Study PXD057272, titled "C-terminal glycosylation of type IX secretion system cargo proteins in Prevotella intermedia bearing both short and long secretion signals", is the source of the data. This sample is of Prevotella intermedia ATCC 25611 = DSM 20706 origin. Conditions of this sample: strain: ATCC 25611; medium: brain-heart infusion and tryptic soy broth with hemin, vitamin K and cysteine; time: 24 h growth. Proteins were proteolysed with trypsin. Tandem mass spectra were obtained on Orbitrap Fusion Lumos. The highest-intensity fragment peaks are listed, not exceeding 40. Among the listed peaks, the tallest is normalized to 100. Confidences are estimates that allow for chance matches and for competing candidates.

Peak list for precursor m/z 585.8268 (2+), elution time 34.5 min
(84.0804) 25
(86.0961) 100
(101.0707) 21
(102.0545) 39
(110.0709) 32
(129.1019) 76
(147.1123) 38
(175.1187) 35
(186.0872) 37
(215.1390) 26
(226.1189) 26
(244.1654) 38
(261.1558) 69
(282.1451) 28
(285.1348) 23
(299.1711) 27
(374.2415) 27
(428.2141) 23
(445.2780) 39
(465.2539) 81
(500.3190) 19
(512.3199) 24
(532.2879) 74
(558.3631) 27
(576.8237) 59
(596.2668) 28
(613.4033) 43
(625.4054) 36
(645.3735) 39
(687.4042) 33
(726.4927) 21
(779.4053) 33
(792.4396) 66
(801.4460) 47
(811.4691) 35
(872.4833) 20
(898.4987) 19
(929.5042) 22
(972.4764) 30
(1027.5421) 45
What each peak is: none
Assignment: no confident match
Observed mass: 1169.639 Da